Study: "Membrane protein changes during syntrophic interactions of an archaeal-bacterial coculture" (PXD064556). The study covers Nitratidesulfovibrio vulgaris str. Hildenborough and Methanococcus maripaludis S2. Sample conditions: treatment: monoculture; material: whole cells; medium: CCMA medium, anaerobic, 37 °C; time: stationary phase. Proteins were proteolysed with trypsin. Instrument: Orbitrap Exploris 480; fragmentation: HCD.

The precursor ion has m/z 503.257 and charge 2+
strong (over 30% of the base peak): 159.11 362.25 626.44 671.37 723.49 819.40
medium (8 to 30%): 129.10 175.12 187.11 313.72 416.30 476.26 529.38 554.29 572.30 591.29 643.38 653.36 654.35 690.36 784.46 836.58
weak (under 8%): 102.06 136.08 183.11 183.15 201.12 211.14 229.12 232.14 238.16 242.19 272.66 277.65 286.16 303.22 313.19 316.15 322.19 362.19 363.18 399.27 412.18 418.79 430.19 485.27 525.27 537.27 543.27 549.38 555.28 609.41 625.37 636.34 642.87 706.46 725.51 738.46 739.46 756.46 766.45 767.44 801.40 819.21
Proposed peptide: SVEVDLMGR
Confidence in the match: 99%
Mods: none; Molecular formula: C41H72N12O15S; Intensity explained: 26%; Protein match: Histidine--tRNA ligase (hisS, P60921); Position in protein: 357-365; Species: Methanococcus maripaludis; Order not shown by the fragments: S1-V2
Peak annotations: 175.12 [y1], 232.14 [y2], 363.18 [y3], 476.26 [y4], 591.29 [y5], 690.36 [y6], 819.40 [y7], 187.11 [b2], 316.15 [b3], 801.40 [y7-H2O], 159.11 [a2], 102.06 [immonium E]
Likely interfering peptide: KLENSVLPPLLKR, charge 3, m/z 502.98; its peaks: 242.19 [b2], 303.22 [y2], 416.30 [y3], 485.27 [b4], 529.38 [y4], 572.30 [b5], 626.44 [y5], 671.37 [b6], 723.49 [y6], 784.46 [b7], 836.58 [y7]